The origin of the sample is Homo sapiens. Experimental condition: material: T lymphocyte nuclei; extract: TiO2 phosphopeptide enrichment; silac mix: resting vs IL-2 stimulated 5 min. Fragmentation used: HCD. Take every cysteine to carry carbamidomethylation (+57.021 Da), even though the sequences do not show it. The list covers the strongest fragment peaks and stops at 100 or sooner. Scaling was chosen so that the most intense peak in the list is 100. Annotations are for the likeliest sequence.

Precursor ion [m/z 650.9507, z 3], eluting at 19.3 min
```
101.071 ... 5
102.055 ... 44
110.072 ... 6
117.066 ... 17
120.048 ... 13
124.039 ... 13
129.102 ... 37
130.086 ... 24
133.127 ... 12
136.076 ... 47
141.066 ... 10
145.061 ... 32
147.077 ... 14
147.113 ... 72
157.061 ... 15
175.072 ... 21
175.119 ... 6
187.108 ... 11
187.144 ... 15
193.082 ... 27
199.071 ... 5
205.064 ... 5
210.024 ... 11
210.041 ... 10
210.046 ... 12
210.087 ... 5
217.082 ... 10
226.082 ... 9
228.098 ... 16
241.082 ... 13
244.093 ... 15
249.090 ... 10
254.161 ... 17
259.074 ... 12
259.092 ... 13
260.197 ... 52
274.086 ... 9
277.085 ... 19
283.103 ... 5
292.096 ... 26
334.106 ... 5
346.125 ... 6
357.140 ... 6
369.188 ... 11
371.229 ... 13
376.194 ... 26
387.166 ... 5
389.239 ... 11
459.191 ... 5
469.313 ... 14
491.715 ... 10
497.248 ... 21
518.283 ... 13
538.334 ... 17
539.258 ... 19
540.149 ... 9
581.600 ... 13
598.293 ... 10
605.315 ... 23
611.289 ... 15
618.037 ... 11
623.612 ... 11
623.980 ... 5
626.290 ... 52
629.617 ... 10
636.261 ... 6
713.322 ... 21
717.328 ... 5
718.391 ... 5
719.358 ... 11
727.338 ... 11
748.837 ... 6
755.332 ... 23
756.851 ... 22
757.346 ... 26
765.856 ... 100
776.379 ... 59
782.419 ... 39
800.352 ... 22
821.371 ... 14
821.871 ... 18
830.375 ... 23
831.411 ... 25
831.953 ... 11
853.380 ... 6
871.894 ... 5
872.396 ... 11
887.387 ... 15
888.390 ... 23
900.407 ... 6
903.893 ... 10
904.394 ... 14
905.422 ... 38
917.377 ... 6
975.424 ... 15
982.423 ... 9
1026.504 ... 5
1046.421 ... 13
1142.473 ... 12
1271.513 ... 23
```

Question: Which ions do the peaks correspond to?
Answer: 147.11 -> y1 +K, 260.20 -> y2 +I, 389.24 -> y3 +E, 518.28 -> y4 +E, 605.32 -> y5 +S, 719.36 -> y6 +N, 776.38 -> y7 +G, 905.42 -> y8 +E, 717.33 -> y12++, 765.86 -> y13++ +P, 830.38 -> y14++ +E, 903.89 -> y15++ +M(ox), 145.06 -> b2 +SG, 292.10 -> b3 +M(ox), 917.38 -> b8, 459.19 -> b8++, 1046.42 -> b9 +E, 129.10 -> y1-H2O, 130.09 -> y1-NH3, 371.23 -> y3-H2O, 888.39 -> y8-NH3, 756.85 -> y13-H2O++, 757.35 -> y13-NH3++, 821.37 -> y14-H2O++, 821.87 -> y14-NH3++, 871.89 -> y15-CH4SO++, 228.10 -> b3-CH4SO, 274.09 -> b3-H2O, 357.14 -> b4-CH4SO, 853.38 -> b8-CH4SO, 982.42 -> b9-CH4SO, 117.07 -> a2, 629.62 -> prec-CH4SO+++, 334.11 -> int. GM(ox)E, 346.13 -> int. SEE, 497.25 -> int. EPRN, 626.29 -> int. PRNEE, 755.33 -> int. PRNEEE, 102.06 -> imm(E), 904.39 -> y15++ M+1

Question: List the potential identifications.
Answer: SGM(ox)EPRNEEEGNSEEIK (0.99)

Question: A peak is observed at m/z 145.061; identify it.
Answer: What appears at m/z 145.061 is b2, namely the first 2 residues (SG), charge 1+.

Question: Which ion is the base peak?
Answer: m/z 765.856 corresponds to y13++, i.e. the last 13 residues (PRNEEEGNSEEIK), charge 2+.

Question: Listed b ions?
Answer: b2, b3, b8 and b9.

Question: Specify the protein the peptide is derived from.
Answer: CAAX prenyl protease 1 homolog (ZMPSTE24, O75844), residues 298 to 314.